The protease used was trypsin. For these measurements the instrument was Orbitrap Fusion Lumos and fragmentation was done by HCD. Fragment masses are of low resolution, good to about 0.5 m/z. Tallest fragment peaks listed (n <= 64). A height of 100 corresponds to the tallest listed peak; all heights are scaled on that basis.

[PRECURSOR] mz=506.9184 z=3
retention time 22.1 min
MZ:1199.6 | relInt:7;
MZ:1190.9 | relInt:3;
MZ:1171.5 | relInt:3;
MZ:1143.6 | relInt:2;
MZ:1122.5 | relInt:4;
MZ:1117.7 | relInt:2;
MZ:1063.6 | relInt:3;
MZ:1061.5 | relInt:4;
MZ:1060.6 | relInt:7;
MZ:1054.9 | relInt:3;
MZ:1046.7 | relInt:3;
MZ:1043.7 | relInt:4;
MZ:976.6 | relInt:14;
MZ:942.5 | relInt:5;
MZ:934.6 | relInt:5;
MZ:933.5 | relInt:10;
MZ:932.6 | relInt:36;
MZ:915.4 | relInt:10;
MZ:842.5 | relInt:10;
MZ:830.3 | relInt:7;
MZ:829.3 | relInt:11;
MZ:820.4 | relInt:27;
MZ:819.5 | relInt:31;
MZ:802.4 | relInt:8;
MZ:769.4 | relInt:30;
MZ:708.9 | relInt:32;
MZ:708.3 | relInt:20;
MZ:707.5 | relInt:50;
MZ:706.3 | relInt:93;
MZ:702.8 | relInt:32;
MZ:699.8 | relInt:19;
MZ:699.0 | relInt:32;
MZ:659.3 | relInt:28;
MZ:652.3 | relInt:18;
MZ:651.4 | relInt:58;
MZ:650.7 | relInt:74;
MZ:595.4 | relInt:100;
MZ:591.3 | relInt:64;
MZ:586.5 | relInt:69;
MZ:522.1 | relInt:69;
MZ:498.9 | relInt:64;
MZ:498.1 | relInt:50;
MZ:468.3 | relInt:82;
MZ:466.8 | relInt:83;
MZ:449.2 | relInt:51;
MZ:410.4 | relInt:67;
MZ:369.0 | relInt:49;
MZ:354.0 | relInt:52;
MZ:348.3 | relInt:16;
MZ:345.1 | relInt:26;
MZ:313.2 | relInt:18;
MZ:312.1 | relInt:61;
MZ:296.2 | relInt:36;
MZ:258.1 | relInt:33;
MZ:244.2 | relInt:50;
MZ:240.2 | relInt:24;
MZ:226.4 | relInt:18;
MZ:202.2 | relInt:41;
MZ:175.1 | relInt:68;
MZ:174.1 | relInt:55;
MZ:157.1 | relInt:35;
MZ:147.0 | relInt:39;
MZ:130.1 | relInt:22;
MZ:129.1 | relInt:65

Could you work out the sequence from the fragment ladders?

The neutral mass is 1517.733 Da for the 3+ precursor at m/z 506.9184.

With water plus a proton (19.018) as the starting point, the y ladder from the C-terminus reads:
y1 175.1: +156.1 = R
y2 312.1: +137.0 = H
y3 449.2: +137.1 = H
y5 591.3: +142.1 = maybe A + A
y6 706.3: +115.0 = D
y7 819.5: +113.2 = L/I
y8 932.6: +113.1 = L/I
y9 1060.6: +128.0 = K/Q
From the final y ion to the whole peptide (MH+): 458.1 = an unread stretch

The steps fix [gap 458.1](K/Q)LLD[gap 142.1]HHR, where a mass stands for residues that they leave open. L = Leu or Ile.

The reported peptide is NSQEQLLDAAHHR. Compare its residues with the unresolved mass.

NSQE weighs 458.176, for the gap of 458.1.
AA weighs 142.074, for the gap of 142.1.
Calculated mass 1517.734 Da; observed 1517.733 Da.

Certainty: confident
Identified fragments: 157.1 -> y1-H2O, 174.1 -> a2, 175.1 -> y1, 202.2 -> b2, 296.2 -> y5++, 312.1 -> y2, 345.1 -> y6-NH3++ or y6-H2O++, 354.0 -> y6++, 410.4 -> y7++, 449.2 -> y3, 466.8 -> y8++, 591.3 -> y5, 595.4 -> y10++, 659.3 -> y11++, 702.8 -> y12++, 706.3 -> y6, 707.5 -> y6 isotope, 802.4 -> y7-NH3, 819.5 -> y7, 915.4 -> y8-NH3, 932.6 -> y8, 933.5 -> y8 isotope, 1060.6 -> y9, 1061.5 -> y9 isotope, 1171.5 -> y10-H2O